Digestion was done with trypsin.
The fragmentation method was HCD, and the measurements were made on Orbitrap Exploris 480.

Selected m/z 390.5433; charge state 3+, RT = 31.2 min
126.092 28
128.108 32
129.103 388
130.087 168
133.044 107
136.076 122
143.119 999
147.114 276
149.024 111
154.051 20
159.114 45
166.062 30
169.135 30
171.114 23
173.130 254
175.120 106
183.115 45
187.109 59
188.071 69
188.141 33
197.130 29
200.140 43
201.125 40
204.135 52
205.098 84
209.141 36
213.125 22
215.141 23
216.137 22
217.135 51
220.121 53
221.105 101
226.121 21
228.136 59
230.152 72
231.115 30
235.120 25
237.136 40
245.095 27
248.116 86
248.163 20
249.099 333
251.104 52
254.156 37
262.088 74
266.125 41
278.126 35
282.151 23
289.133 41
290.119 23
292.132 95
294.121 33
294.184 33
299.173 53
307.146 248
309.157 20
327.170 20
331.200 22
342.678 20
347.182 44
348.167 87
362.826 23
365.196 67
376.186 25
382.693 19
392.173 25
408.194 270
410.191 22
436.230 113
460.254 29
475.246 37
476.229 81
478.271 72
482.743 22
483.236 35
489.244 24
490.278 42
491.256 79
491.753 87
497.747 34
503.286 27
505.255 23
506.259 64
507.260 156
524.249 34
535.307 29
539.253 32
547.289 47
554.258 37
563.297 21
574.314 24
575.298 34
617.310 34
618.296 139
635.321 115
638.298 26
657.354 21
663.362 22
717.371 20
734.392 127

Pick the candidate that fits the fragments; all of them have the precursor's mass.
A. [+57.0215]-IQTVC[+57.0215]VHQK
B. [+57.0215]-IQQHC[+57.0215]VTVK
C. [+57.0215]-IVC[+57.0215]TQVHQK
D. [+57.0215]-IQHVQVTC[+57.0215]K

D
Matched b and y ions: 4 for A, 4 for B, 2 for C and 11 for D.

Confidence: very likely, 85%
Peak assignments: 129.10 = y1-H2O | 130.09 = y1-NH3 | 133.04 = imm C(cam) | 143.12 = a1 | 147.11 = y1 | 171.11 = b1 | 289.13 = y2-H2O | 290.12 = y2-NH3 | 299.17 = b2 | 307.15 = y2 | 309.16 = y5-H2O++ | 365.20 = int(QHV) | 408.19 = y3 | 436.23 = b3 | 491.26 = y8-H2O++ | 507.26 = y4 | 535.31 = b4 | 617.31 = y5-H2O | 618.30 = y5-NH3 | 635.32 = y5 | 663.36 = b5 | 717.37 = y6-NH3 | 734.39 = y6